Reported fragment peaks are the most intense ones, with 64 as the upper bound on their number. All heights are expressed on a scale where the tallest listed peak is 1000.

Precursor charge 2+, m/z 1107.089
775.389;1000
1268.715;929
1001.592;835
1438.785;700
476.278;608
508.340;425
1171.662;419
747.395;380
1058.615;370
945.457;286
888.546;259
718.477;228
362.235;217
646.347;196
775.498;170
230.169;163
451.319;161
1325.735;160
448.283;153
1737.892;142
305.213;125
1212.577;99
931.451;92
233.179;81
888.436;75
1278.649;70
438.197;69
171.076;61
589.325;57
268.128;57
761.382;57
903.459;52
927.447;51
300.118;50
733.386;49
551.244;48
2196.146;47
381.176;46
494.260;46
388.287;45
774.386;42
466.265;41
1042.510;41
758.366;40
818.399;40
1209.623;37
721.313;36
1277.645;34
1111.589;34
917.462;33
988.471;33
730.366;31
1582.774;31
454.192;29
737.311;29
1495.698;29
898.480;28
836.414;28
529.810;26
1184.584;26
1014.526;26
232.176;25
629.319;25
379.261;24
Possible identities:
  [+304.2071]-GNP[+15.9949]GEP[+15.9949]GPP[+15.9949]GP[+15.9949]P[+15.9949]GPIGK[+304.2071] | 0.90
PTMs: a TMTpro tag on the N-terminus, oxidation on P3, oxidation on P6, oxidation on P9, oxidation on P11, oxidation on P12 and a TMTpro tag on K17 | Calculated monoisotopic mass: 2212.1621 Da | Matched intensity: 88% | Bond coverage: 15 of 16 | Protein: Collagen alpha-3(IV) chain (Col4a3, Q9QZS0) | Protein's organism: Mus musculus | Measured neutral mass: 2212.163 Da | Residues whose order the peaks leave open: P14-I15
Fragment ions: 451.319 = y1; 508.340 = y2; 718.477 = y4; 775.498 = y5; 888.546 = y6; 1001.592 = y7; 1058.615 = y8; 529.810 = y8++; 1171.662 = y9; 1268.715 = y10; 1325.735 = y11; 1438.785 = y12; 1737.892 = y15; 362.235 = b1; 476.278 = b2; 589.325 = b3; 646.347 = b4; 775.389 = b5; 888.436 = b6; 945.457 = b7; 1042.510 = b8; 1212.577 = b10; 1495.698 = b13; 917.462 = y16-H2O++; 629.319 = b4-NH3; 758.366 = b5-NH3; 927.447 = b7-H2O; 448.283 = a2; 747.395 = a5; 1184.584 = a10; 171.076 = internal P[+15.9949]G; 268.128 = internal P[+15.9949]GP; 300.118 = internal P[+15.9949]GE; 381.176 = internal P[+15.9949]GPP[+15.9949]; 438.197 = internal P[+15.9949]GPP[+15.9949]G; 454.192 = internal P[+15.9949]GP[+15.9949]P[+15.9949]G; 494.260 = internal P[+15.9949]P[+15.9949]GPI; 551.244 = internal P[+15.9949]GPP[+15.9949]GP[+15.9949]; 305.213 = intact tag

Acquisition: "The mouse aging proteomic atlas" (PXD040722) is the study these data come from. organism=Mus musculus. Recorded for this sample: strain: C57BL/6J; genotype: wild type; mixed in run: ages 6, 15, 24 and 30 months. Digestion was done with trypsin. Mass spectrometer: Orbitrap Fusion Lumos.